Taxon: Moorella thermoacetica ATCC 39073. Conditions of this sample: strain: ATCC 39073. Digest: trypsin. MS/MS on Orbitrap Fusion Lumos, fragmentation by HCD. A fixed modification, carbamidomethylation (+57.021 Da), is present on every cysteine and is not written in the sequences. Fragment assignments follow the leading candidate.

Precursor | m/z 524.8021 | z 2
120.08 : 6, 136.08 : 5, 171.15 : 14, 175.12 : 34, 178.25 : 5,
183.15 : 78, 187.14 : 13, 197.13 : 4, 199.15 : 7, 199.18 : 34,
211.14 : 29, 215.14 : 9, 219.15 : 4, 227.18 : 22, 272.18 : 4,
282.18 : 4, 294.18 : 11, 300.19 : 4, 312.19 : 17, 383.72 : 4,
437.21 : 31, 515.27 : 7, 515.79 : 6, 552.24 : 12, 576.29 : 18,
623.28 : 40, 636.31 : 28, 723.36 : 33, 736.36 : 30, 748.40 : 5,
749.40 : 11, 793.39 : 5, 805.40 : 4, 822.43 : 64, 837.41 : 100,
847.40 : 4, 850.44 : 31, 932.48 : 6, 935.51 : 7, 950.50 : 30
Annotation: 175.12 is y_1 +R; 576.29 is y_5; 723.36 is y_6 +F; 822.43 is y_7 +V; 935.51 is y_8 +I; 227.18 is b_2 +II; 805.40 is y_7-NH3; 199.18 is a_2; 120.08 is Imm-F
Candidate peptides:
1. IIVFGSWAR [99%]
Chemical formula: C51H77N13O11 | Error: +3.0 ppm | Explained intensity: 28% | Neutral mass: 1047.590 Da